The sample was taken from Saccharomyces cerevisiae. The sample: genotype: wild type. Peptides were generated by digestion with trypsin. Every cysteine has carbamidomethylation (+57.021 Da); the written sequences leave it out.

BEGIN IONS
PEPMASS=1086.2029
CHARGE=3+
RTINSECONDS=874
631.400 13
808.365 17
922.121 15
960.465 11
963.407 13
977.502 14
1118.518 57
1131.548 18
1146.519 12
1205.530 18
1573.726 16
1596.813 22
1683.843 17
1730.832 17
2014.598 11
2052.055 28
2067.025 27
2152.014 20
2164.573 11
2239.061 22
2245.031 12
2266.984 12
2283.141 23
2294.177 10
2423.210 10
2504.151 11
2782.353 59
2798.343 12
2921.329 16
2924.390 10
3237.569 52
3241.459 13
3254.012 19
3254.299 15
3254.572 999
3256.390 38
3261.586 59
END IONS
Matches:
1) SKNAEMFPSPTPPLVSPTAVIEEENDDSVR, probability 60%
Neutral mass: 3255.587 Da
Peaks accounted for:
b20	2052.06
y19	2067.03
b15	1596.81
y10	1205.53
b16	1683.84
b7	808.37
y14	1573.73
y8	963.41
b22	2294.18
b23	2423.21